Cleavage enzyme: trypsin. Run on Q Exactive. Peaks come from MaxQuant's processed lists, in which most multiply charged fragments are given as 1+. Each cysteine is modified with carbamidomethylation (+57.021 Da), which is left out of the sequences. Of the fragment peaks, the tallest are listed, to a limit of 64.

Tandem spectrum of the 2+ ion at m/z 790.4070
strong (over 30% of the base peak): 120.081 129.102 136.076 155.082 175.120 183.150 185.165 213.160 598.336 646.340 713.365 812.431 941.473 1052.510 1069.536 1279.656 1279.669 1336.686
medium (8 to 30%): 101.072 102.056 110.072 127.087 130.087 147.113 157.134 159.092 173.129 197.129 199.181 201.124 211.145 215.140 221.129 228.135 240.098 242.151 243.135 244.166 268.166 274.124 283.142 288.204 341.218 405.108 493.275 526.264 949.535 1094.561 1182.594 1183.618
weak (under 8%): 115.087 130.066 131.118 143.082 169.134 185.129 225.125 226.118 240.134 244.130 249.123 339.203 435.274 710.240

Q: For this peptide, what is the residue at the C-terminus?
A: Arginine (R).

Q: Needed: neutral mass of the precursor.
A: Computed: 1578.799 Da. Method: (m/z − 1.00728) × 2.

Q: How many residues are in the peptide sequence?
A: It contains 14 residues.

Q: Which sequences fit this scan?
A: SGVGPLQEVDYFIR (high)

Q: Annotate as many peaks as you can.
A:
* 941.473 = y7
* 1069.536 = y8
* 120.081 = immonium F
* 136.076 = immonium Y
* 175.120 = y1
* 598.336 = y4
* 1336.686 = y11
* 155.082 = int. GP
* 812.431 = y6
* 713.365 = y5
* 1279.669 = y10
* 183.150 = int. PL-CO
* 1052.510 = y8-NH3
* 101.072 = immonium Q
* 211.145 = int. PL
* 127.087 = int. GP-CO
* 268.166 = int. GPL
* 242.151 = int. LQ
* 102.056 = immonium E
* 288.204 = y2
* 283.142 = b4-H2O
* 493.275 = b6-H2O
* 526.264 = y8-H2O++
* 435.274 = y3
* 244.130 = b3
* 339.203 = int. PLQ
* 226.118 = b3-H2O

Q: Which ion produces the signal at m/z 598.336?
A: Assignment for m/z 598.336: y4, i.e. the last 4 residues (YFIR), charge 1+.